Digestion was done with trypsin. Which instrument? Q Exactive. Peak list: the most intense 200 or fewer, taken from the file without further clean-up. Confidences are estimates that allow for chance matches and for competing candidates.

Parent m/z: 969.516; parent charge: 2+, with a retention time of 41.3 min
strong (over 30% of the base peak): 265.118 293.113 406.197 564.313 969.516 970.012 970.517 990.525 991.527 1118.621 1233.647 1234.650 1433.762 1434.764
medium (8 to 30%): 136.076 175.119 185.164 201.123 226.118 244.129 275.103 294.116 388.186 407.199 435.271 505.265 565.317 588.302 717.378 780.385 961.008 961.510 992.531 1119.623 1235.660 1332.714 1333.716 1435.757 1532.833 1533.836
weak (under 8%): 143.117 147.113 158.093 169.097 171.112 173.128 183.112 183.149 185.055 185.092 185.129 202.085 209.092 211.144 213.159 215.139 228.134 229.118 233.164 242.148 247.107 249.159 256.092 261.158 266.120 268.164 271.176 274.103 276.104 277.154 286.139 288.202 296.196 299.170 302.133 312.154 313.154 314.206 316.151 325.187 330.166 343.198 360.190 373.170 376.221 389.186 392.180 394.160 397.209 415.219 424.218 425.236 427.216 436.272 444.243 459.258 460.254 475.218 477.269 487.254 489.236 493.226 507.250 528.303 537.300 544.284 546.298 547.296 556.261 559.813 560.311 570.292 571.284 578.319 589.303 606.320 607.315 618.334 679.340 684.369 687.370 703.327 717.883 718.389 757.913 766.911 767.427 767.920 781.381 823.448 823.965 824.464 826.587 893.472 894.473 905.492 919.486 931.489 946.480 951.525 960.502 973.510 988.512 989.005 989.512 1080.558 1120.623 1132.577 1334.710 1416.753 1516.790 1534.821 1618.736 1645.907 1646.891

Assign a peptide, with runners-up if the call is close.
EYLVTVDKPITDEFIR - 0.99

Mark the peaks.
175.119 = y1 | 288.202 = y2 | 435.271 = y3 | 564.313 = y4 | 679.340 = y5 | 780.385 = y6 | 893.472 = y7 | 990.525 = y8 | 1118.621 = y9 | 559.813 = y9++ | 1233.647 = y10 | 1332.714 = y11 | 1433.762 = y12 | 717.378 = y12++ | 1532.833 = y13 | 766.911 = y13++ | 1645.907 = y14 | 293.113 = b2 | 406.197 = b3 | 505.265 = b4 | 158.093 = y1-NH3 | 271.176 = y2-NH3 | 546.298 = y4-H2O | 757.913 = y13-H2O++ | 275.103 = b2-H2O | 388.186 = b3-H2O | 487.254 = b4-H2O | 588.302 = b5-H2O | 687.370 = b6-H2O | 265.118 = a2 | 477.269 = a4 | 960.502 = parent-H2O++ | 961.008 = parent-NH3++ | 969.516 = parent++ | 173.128 = int VT-CO | 183.112 = int VT-H2O | 183.149 = int PI-CO | 185.164 = int LV-CO | 201.123 = int VT | 211.144 = int PI | 213.159 = int LV | 215.139 = int IT | 233.164 = int FI-CO | 244.129 = int DK | 249.159 = int YL-CO | 261.158 = int FI | 277.154 = int YL | 296.196 = int LVT-H2O | 312.154 = int ITD-H2O | 314.206 = int LVT | 316.151 = int TVD | 330.166 = int ITD | 343.198 = int VDK | 376.221 = int YLV | 415.219 = int VTVD | 427.216 = int PITD | 444.243 = int TVDK | 556.261 = int PITDE | 703.327 = int PITDEF | 136.076 = imm. Y | 266.120 = a2 isotope | 276.104 = b2-H2O isotope | 294.116 = b2 isotope | 389.186 = b3-H2O isotope | 407.199 = b3 isotope | 436.272 = y3 isotope | 560.311 = y9++ isotope | 565.317 = y4 isotope | 589.303 = b5-H2O isotope | 717.883 = y12++ isotope | 718.389 = y12++ 2nd isotope | 894.473 = y7 isotope | 961.510 = parent-NH3++ isotope | 970.012 = parent++ isotope | 970.517 = parent++ 2nd isotope | 991.527 = y8 isotope | 992.531 = y8 2nd isotope | 1119.623 = y9 isotope | 1120.623 = y9 2nd isotope | 1234.650 = y10 isotope | 1235.660 = y10 2nd isotope | 1333.716 = y11 isotope | 1334.710 = y11 2nd isotope | 1434.764 = y12 isotope | 1435.757 = y12 2nd isotope | 1533.836 = y13 isotope

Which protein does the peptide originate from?
Dual-specificity RNA pseudouridine synthase RluF (rluF, Q8ZKL1, Salmonella typhimurium), residues 136 to 151; number of other genes with the same peptide: 2.

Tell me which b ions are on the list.
b2, b3 and b4.

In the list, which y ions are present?
y1, y2, y3, y4, y5, y6, y7, y8, y9, y10, y11, y12, y13 and y14.

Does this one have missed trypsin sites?
None present.